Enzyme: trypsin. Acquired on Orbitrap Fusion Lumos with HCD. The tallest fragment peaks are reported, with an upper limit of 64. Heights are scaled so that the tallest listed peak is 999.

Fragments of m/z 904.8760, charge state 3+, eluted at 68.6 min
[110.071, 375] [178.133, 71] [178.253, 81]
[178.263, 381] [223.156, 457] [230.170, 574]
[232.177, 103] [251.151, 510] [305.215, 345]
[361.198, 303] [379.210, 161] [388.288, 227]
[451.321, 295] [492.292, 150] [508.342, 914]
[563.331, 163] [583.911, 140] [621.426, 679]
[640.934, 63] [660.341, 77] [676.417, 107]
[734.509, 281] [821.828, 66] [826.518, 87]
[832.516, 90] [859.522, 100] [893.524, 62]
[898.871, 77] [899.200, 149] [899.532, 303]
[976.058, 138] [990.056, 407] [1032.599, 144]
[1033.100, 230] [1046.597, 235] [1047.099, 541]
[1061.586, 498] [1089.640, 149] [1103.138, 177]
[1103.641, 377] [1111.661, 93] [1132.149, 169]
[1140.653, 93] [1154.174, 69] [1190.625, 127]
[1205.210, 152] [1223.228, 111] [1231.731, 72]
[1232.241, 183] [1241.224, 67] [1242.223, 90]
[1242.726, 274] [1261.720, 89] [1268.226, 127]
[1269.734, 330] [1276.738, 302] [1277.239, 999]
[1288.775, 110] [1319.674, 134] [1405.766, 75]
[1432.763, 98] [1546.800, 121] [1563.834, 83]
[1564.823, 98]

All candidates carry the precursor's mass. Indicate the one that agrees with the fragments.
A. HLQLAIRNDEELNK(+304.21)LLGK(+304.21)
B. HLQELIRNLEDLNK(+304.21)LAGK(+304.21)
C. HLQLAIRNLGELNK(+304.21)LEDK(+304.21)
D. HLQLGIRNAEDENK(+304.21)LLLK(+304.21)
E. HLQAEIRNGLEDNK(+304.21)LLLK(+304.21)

Pick A, HLQLAIRNDEELNK(+304.21)LLGK(+304.21). For the b and y ions, the match counts are 23 for A, 6 for B, 8 for C, 5 for D and 4 for E.

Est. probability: 99%
Peak annotations: imm(H) = 110.071; a2 = 223.156; b2 = 251.151; whole tag = 305.215; b3-H2O = 361.198; b3 = 379.210; y1 = 451.321; b4 = 492.292; y2 = 508.342; b5 = 563.331; y5++ = 583.911; y3 = 621.426; y6++ = 640.934; b11++ = 660.341; b6 = 676.417; y4 = 734.509; y9++ = 826.518; b7 = 832.516; p-H2O+++ = 898.871; p-NH3+++ = 899.200; p-NH3+++ 13C = 899.532; b14++ = 990.056; b15++ = 1046.597; b15++ 13C = 1047.099; b9 = 1061.586; b16++ = 1103.138; b16++ 13C = 1103.641; b10 = 1190.625; y16-NH3++ = 1223.228; y16++ = 1231.731; y16++ 13C = 1232.241; b11 = 1319.674; b12 = 1432.763; b13 = 1546.800